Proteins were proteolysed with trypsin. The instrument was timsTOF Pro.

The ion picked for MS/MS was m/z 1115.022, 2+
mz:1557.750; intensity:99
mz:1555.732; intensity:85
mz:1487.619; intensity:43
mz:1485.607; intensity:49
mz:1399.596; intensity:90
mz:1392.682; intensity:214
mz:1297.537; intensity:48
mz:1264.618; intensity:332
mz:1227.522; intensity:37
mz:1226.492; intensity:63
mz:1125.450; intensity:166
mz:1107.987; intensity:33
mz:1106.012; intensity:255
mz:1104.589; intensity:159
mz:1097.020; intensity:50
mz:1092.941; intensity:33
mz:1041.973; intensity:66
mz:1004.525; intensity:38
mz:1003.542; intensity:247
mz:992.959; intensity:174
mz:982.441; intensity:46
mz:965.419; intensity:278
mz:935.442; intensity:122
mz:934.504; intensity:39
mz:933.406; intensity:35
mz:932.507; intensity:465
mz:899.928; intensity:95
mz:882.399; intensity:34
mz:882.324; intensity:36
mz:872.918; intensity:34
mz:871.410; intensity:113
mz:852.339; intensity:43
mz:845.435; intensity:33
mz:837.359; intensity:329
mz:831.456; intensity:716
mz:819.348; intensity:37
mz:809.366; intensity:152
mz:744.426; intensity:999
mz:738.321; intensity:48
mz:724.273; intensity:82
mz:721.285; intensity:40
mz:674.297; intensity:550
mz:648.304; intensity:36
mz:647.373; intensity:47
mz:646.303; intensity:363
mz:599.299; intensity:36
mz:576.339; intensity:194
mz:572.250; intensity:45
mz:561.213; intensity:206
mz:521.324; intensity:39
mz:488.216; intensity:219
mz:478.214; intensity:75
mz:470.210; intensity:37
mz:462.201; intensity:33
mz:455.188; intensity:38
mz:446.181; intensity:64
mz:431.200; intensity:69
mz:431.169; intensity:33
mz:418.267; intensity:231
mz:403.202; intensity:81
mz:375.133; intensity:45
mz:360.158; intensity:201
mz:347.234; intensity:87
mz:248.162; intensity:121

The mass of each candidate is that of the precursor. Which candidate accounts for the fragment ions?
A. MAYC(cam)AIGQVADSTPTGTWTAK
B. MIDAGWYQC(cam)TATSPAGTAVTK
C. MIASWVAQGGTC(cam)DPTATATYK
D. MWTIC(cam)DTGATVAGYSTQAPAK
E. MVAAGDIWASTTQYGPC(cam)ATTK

Final answer: B, MIDAGWYQC(cam)TATSPAGTAVTK.

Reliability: confident, 99%
Peak identities: 248.162 y2, 347.234 y3, 360.158 b3, 403.202 a4, 418.267 y4, 431.200 b4, 470.210 b5-18, 488.216 b5, 576.339 y6, 646.303 a6, 647.373 y7, 674.297 b6, 744.426 y8, 809.366 a7, 819.348 b7-18, 831.456 y9, 837.359 b7, 871.410 y16^2, 899.928 y17^2, 932.507 y10, 935.442 y18^2, 965.419 b8, 992.959 y19^2, 1003.542 y11, 1104.589 y12, 1106.012 precursor-18^2, 1125.450 b9, 1226.492 b10, 1264.618 y13, 1297.537 b11, 1392.682 y14, 1485.607 b13, 1555.732 y15